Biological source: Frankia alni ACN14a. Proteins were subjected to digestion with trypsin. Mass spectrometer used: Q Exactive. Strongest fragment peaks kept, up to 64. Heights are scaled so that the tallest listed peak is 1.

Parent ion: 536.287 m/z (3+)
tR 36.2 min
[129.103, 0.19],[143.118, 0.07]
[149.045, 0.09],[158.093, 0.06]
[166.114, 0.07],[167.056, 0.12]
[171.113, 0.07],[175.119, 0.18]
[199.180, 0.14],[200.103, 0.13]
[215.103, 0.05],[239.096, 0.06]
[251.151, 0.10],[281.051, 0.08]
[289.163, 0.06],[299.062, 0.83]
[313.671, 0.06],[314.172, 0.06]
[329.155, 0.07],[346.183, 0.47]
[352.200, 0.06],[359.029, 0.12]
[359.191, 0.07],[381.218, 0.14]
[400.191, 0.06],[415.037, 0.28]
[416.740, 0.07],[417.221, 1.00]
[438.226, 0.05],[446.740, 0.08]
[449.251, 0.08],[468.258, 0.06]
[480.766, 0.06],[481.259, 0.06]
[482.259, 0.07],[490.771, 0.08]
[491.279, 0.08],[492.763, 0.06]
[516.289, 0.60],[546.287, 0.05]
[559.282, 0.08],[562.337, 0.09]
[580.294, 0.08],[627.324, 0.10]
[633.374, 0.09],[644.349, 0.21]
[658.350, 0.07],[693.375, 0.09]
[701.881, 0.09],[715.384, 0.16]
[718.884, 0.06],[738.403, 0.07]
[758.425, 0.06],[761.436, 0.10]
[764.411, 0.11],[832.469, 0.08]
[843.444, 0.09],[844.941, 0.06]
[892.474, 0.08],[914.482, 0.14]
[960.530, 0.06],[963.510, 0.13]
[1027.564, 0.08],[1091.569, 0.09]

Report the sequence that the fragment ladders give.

For the precursor at m/z 536.287 in charge state 3+, the neutral mass is 1605.839 Da.

y series, reading in from the C-terminus, initial value water plus a proton (19.018):
y1 175.119: +156.101 = R
y ion 289.163: +114.044 = perhaps N, or G + G
y ion 346.183: +57.020 = G
y ion 417.221: +71.038 = A
y ion 516.289: +99.068 = V
y ion 644.349: +128.060 = Q
y ion 715.384: +71.035 = A
y ion 843.444: +128.060 = Q
y ion 914.482: +71.038 = A
y ion 1027.564: +113.082 = L/I
Remaining mass between the last y ion and MH+: 579.28 = a stretch of undetermined residues

Reading from the N-terminal end, the b series starts at a proton (1.007):
b ion 580.294: +579.287 = a stretch of undetermined residues
b ion 693.375: +113.081 = L/I
b ion 764.411: +71.036 = A
b ion 892.474: +128.063 = Q
b ion 963.510: +71.036 = A
b ion 1091.569: +128.059 = Q

What the steps support is [gap 579.287]LAQAQVAG[gap 114.044]R; they leave the rest open. Any L could be I.

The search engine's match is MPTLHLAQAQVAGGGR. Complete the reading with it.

- MPTLH: calculated 579.284, observed 579.287
- GG: calculated 114.043, observed 114.044
Peptide mass: 1605.841 Da (calculated).

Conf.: confident, 99%
Fragment annotation:
175.12  y1
289.16  y3
346.18  y4
417.22  y5
516.29  y6
644.35  y7
715.38  y8
843.44  y9
914.48  y10
1027.56  y11
738.40  y15²⁺
580.29  b5
693.38  b6
764.41  b7
892.47  b8
446.74  b8²⁺
963.51  b9
482.26  b9²⁺
1091.57  b10
546.29  b10²⁺
158.09  y1-NH3
329.16  y4-NH3
400.19  y5-NH3
627.32  y7-NH3
438.23  b8-NH3²⁺
143.12  internal-VA-CO
171.11  internal-VA
200.10  internal-AQ
251.15  internal-LH
352.20  internal-TLH
449.25  internal-PTLH
562.34  internal-PTLHL
633.37  internal-PTLHLA